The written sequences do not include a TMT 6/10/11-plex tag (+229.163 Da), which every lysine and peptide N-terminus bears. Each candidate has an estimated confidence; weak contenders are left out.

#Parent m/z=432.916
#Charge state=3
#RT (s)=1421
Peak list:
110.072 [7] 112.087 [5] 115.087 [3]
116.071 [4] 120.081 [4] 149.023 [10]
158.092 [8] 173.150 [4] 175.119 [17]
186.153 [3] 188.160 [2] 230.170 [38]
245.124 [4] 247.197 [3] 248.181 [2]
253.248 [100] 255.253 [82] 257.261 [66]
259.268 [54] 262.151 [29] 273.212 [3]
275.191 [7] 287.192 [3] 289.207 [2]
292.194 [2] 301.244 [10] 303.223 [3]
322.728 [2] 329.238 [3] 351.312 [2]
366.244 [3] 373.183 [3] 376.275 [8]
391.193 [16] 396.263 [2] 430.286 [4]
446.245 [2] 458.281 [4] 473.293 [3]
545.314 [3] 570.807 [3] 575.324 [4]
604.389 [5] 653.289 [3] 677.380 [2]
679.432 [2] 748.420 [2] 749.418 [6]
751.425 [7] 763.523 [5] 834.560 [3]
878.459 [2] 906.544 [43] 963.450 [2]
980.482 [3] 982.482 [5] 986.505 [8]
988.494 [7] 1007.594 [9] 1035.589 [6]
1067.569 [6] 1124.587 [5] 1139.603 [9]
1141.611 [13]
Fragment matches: 175.119: y1 +R, 262.151: y2 +S, 391.193: y3 +E, 653.289: y5 +FD, 287.192: b1 +G, 322.728: b2++ +K, 396.263: b3++ +F, 906.544: b4 +D, 1035.589: b5 +E, 158.092: y1-NH3, 245.124: y2-NH3, 373.183: y3-H2O, 763.523: a3, 1007.594: a5, 112.087: immonium R-NH3, 120.081: immonium F, 230.170: intact tag
Proposed peptide: GKFDESR (almost certain)
PTMs: only the fixed ones | Molecular formula: C51[13C]8H95N13[15N]2O17 | Calculated mass: 1295.7239 Da | Backbone bonds with an ion: 6 of 6 | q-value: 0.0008 | Residues the ladder does not order: none

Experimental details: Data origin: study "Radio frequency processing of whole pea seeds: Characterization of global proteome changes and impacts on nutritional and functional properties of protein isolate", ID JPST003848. The sample was sourced from Lathyrus oleraceus subsp. oleraceus. The digest was prepared with trypsin. Spectrometer: Q Exactive.